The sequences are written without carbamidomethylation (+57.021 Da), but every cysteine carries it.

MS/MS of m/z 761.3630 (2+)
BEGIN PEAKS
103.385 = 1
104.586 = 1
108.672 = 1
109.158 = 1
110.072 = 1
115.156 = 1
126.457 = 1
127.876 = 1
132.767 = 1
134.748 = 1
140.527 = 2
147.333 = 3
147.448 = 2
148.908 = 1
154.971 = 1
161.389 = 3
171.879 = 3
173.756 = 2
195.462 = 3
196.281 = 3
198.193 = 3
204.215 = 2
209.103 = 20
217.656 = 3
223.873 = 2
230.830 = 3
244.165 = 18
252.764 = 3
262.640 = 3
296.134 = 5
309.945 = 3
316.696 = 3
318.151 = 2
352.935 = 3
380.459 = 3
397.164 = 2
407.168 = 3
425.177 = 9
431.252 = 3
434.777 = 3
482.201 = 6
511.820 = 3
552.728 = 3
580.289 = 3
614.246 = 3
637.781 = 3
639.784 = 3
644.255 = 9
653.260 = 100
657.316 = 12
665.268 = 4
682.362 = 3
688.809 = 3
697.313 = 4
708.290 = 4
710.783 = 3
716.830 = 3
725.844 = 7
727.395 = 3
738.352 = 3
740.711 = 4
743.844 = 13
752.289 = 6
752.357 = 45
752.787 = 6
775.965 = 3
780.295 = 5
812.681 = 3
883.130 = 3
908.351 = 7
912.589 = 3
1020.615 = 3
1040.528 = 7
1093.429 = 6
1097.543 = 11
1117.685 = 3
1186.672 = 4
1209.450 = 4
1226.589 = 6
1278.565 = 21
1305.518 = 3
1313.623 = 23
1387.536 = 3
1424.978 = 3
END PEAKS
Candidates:
1. AHSEGPESPKEEPK [0.99]
Modifications: none
Molecular formula: C64H100N18O25
Residues whose order the peaks leave open: P6-E7, P9-E12, P13-K14
Marked peaks:
110.072,H immonium
209.103,b2+
244.165,y2+
296.134,b3+
407.168,b4-H2O+
425.177,b4+
482.201,b5+
639.784,b12++
657.316,y12++
708.290,b7+
716.830,y13-H2O++
725.844,y13++
727.395,y6+
752.357,prec-H2O++
1040.528,y9+
1097.543,y10+
1226.589,y11+
1278.565,b12+
1313.623,y12+

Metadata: Sample details: run type: standard. Precursor fragmentation: HCD. The peptides are synthetic standards.